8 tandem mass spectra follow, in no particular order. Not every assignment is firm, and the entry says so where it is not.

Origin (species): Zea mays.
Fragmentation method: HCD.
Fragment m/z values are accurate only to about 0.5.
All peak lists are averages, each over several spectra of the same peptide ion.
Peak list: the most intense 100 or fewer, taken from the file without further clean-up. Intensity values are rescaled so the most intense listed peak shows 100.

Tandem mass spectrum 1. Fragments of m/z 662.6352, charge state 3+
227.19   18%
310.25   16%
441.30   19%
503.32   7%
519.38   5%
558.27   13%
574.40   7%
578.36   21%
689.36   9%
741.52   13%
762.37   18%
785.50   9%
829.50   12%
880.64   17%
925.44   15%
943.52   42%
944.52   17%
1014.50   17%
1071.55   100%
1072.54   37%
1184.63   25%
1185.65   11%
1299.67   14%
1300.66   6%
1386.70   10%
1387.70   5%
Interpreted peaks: 310.25 [y2+ +YK]; 441.30 [y3+ +M]; 578.36 [y4+ +H]; 741.52 [y5+ +Y]; 943.52 [y7+ +N[Deamidated]S]; 1014.50 [y8+ +A]; 1071.55 [y9+ +G]; 1184.63 [y10+ +I]; 1299.67 [y11+ +D]; 1386.70 [y12+ +S]; 880.64 [y16++]; 227.19 [b2+ +IL]; 925.44 [y7-H2O+]; 785.50 [y14-H2O++ or b8-NH3+]; 944.52 [y7+ isotope]; 1072.54 [y9+ isotope]; 1185.65 [y10+ isotope]; 1300.66 [y11+ isotope]; 1387.70 [y12+ isotope]
Suggested sequence: ILDGSNSDIGAN[Deamidated]SYHMYK
Certainty: probable, 95%
Mods: deamidation on N12
Molecular formula: C85H128N22O31S
Share of listed intensity explained: 85%
Taxon: Zea mays

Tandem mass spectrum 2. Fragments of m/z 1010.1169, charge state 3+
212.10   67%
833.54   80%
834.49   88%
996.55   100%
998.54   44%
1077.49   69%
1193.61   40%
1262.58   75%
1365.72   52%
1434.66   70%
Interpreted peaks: 1077.49 [y10+]; 212.10 [b3-H2O+]
Suggested sequence: GTAPADSSLTGDGHAAALATADTDSN[Deamidated]ASDNPR
Certainty: possible, 40%
Alternatives: GTAPADSSLTGDGHAAALATADTDSNASDN[Deamidated]PR, unlikely, 20%

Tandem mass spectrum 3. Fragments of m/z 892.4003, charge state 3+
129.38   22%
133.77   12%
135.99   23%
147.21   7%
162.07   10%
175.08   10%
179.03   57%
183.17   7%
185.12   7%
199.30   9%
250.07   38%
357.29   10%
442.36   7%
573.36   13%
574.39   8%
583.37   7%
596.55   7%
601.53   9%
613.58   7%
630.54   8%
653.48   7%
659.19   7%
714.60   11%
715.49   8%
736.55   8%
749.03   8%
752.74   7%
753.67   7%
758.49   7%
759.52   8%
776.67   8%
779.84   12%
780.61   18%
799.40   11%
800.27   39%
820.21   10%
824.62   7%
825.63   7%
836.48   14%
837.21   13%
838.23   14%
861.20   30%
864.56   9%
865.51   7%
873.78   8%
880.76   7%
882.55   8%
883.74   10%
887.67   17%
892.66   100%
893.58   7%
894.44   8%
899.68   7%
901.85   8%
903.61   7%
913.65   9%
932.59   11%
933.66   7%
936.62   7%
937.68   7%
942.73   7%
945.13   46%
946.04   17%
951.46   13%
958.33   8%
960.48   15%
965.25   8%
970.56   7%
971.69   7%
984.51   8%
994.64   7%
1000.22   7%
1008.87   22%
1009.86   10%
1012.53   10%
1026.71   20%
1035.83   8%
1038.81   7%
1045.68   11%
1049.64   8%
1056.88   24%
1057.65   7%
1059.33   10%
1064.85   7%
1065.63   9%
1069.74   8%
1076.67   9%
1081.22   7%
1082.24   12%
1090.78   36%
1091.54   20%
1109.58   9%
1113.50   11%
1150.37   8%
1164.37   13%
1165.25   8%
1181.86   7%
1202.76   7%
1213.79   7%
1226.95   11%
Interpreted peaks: 179.03 [y1+ +C[Carbamidomethyl]]; 250.07 [y2+ +A]; 1109.58 [y19++]; 357.29 [b3+ +KID]; 573.36 [b5+ +TN[Deamidated]]; 758.49 [b7+ +GQ]; 780.61 [b14++]; 887.67 [b16++ +NV]; 945.13 [b17++ +D]; 1026.71 [b18++ +Y]; 1090.78 [b19++ +Q]; 1213.79 [b21++ +FV]; 135.99 [imm. Y]
Suggested sequence: KIDTN[Deamidated]GQGYQM[Oxidation]GHLNVDYQFVAC[Carbamidomethyl]
Certainty: confident, 98%
Mods: deamidation on N5, oxidation on M11 and carbamidomethylation on C23
Molecular formula: C115H171N31O39S2
Share of listed intensity explained: 24%

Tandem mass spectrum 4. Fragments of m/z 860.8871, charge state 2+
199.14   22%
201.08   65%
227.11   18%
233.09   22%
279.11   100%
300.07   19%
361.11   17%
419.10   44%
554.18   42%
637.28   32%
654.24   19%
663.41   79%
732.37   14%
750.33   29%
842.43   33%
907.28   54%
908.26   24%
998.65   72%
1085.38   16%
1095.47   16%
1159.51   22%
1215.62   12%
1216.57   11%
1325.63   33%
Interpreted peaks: 201.08 [b2+ +IS]; 637.28 [b6+]; 750.33 [b7+ +L]; 1159.51 [b10+ +M[Oxidation]FD]; 1216.57 [b11+ +G]; 732.37 [b7-H2O+]
Suggested sequence: ISMPAHLM[Oxidation]FDGQDDK
Certainty: probable, 90%
Mods: oxidation on M8
Molecular formula: C73H113N19O25S2
Share of listed intensity explained: 21%

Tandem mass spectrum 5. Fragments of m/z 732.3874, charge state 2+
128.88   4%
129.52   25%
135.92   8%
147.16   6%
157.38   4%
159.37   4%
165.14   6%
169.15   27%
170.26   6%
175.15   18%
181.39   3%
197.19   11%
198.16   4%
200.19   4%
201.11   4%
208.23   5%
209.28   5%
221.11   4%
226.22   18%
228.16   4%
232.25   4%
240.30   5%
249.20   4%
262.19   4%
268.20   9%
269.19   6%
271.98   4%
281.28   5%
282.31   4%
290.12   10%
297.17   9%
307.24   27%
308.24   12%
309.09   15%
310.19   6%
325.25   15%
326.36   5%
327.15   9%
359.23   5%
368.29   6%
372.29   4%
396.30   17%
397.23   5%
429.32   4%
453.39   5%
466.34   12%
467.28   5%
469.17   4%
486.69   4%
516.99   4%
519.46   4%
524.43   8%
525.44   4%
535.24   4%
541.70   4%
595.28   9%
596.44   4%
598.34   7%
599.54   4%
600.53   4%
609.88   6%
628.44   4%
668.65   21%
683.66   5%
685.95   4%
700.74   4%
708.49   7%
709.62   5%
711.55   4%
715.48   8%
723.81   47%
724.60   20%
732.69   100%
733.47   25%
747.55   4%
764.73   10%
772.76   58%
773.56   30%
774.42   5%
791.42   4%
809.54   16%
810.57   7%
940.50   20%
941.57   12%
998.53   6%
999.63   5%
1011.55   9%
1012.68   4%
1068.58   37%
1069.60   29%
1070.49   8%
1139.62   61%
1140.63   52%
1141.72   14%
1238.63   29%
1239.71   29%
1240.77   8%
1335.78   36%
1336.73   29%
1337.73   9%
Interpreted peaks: 175.15 [y1+ +R]; 466.34 [y3+ +YQ]; 595.28 [y4+ +E]; 708.49 [y5+ +L]; 809.54 [y6+ +T]; 940.50 [y7+ +M]; 1011.55 [y8+ +A]; 1068.58 [y9+ +G]; 1139.62 [y10+ +A]; 1238.63 [y11+ +V]; 1335.78 [y12+ +P]; 668.65 [y12++]; 226.22 [b2+ +KP]; 325.25 [b3+ +V]; 396.30 [b4+ +A]; 453.39 [b5+ +G]; 524.43 [b6+ +A]; 998.53 [b10+]; 791.42 [y6-H2O+]; 208.23 [b2-H2O+]; 209.28 [b2-NH3+]; 307.24 [b3-H2O+]; 297.17 [a3+]; 368.29 [a4+]; 723.81 [precursor-H2O++]; 397.23 [b4+ isotope]; 467.28 [y3+ isotope]; 525.44 [b6+ isotope]; 596.44 [y4+ isotope]; 810.57 [y6+ isotope]; 941.57 [y7+ isotope]; 1012.68 [y8+ isotope]; 1069.60 [y9+ isotope]; 1140.63 [y10+ isotope]; 1336.73 [y12+ isotope]
Suggested sequence: KPVAGAMTLEYQR
Certainty: confident, 99%
Mods: none
Molecular formula: C64H106N18O19S
Share of listed intensity explained: 48%

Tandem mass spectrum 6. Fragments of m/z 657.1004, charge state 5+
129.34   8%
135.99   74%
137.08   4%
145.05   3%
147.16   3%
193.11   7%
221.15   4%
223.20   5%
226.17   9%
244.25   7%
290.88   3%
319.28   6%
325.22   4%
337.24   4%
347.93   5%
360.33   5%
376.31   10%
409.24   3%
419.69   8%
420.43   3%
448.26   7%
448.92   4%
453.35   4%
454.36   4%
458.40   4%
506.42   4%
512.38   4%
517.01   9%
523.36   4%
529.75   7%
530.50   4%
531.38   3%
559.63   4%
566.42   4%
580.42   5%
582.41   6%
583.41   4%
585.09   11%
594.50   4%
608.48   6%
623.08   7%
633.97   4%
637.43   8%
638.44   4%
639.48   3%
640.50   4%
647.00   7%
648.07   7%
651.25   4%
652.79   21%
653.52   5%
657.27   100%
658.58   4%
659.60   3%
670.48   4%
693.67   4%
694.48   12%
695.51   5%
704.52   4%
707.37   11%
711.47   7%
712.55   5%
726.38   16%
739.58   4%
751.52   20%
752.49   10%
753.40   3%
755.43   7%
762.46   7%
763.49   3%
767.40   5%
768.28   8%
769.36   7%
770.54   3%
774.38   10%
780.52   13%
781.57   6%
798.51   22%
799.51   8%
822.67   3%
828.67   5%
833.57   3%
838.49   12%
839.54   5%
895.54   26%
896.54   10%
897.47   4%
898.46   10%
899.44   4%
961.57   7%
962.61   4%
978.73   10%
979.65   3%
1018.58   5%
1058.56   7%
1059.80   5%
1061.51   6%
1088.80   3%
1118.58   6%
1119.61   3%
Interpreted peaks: 147.16 [y1+ +K]; 360.33 [y3+ +GR]; 523.36 [y4+ +Y]; 580.42 [y5+ +G]; 637.43 [y6+ +G]; 694.48 [y7+ +G]; 751.52 [y8+ +G]; 376.31 [y8++]; 838.49 [y9+ +S]; 895.54 [y10+ +G]; 1058.56 [y11+ +Y]; 755.43 [y23+++]; 226.17 [b2+ +KP]; 453.35 [b4+ +QV]; 582.41 [b5+ +E]; 711.47 [b6+ +E]; 798.51 [b7+ +S]; 961.57 [b8+ +Y]; 1018.58 [b9+ +G]; 337.24 [b3-NH3+]; 726.38 [y22+++ or b14-H2O++]; 780.52 [b7-H2O+ or y16++]; 135.99 [imm. Y]; 638.44 [y6+ isotope]; 695.51 [y7+ isotope]; 752.49 [y8+ isotope]; 799.51 [b7+ isotope]; 839.54 [y9+ isotope]; 896.54 [y10+ isotope]; 962.61 [b8+ isotope]
Suggested sequence: KPQVEESYGSGYGSRPQ[Deamidated]GGEEYGSGGGGYGRK
Certainty: likely, 75%
Alternatives: KPQ[Deamidated]VEESYGSGYGSRPQGGEEYGSGGGGYGRK, unlikely, 20%

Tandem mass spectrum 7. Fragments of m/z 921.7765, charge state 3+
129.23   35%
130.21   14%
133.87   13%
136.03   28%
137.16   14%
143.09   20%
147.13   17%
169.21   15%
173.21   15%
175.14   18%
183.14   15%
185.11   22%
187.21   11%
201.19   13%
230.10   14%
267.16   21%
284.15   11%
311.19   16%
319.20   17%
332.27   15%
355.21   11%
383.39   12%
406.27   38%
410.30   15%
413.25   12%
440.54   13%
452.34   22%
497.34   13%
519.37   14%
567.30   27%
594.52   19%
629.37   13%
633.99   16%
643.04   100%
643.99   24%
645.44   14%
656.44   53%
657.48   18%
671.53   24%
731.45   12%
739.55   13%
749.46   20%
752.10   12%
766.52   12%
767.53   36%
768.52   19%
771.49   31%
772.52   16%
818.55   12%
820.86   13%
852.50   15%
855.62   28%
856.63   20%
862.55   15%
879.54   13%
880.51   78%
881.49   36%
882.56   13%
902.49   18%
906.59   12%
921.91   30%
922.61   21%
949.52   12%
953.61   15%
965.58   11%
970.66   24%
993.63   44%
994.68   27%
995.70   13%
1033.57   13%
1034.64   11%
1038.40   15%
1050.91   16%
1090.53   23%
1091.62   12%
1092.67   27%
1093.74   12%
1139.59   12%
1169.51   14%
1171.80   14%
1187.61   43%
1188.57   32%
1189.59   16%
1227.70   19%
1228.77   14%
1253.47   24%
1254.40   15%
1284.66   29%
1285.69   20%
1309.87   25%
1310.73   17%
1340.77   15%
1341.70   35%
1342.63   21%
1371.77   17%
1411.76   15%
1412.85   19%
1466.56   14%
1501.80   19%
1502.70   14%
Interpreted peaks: 147.13 [y1+ +K]; 319.20 [y3+ +GD]; 406.27 [y4+ +S]; 519.37 [y5+ +I]; 656.44 [y6+ +H]; 771.49 [y7+ +N[Deamidated]]; 902.49 [y8+ +M]; 1033.57 [y9+ +M]; 1090.53 [y10+ +G]; 1187.61 [y11+ +P]; 1284.66 [y12+ +P]; 643.04 [y12++]; 1341.70 [y13+ +G]; 671.53 [y13++]; 1501.80 [y14+ +C[Carbamidomethyl]]; 970.66 [y18++]; 1171.80 [y22++]; 129.23 [y1-H2O+]; 657.48 [y6+ isotope]; 772.52 [y7+ isotope]; 1091.62 [y10+ isotope]; 1188.57 [y11+ isotope]; 1285.69 [y12+ isotope]; 1342.63 [y13+ isotope]; 1502.70 [y14+ isotope]
Suggested sequence: GLPGPAEDSLILVC[Carbamidomethyl]GPPGMMN[Deamidated]HISGDK
Certainty: confident, 99%
Mods: carbamidomethylation on C14 and deamidation on N21
Molecular formula: C118H191N31O39S3
Share of listed intensity explained: 33%

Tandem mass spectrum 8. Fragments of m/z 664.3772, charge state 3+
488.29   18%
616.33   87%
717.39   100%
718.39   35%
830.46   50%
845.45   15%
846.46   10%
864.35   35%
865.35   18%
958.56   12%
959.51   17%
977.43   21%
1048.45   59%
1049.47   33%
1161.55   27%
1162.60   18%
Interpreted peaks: 488.29 [y4+]; 616.33 [y6+ +GA]; 717.39 [y7+ +T]; 830.46 [y8+ +L]; 864.35 [b7+]; 977.43 [b8+ +I]; 1048.45 [b9+ +A]; 1161.55 [b10+ +I]; 959.51 [b8-H2O+]; 718.39 [y7+ isotope]; 865.35 [b7+ isotope]; 1049.47 [b9+ isotope]; 1162.60 [b10+ isotope]
Suggested sequence: KTQYLDDIAILTGATVIR
Certainty: probable, 90%
Mods: none
Molecular formula: C89H151N23O28
Share of listed intensity explained: 93%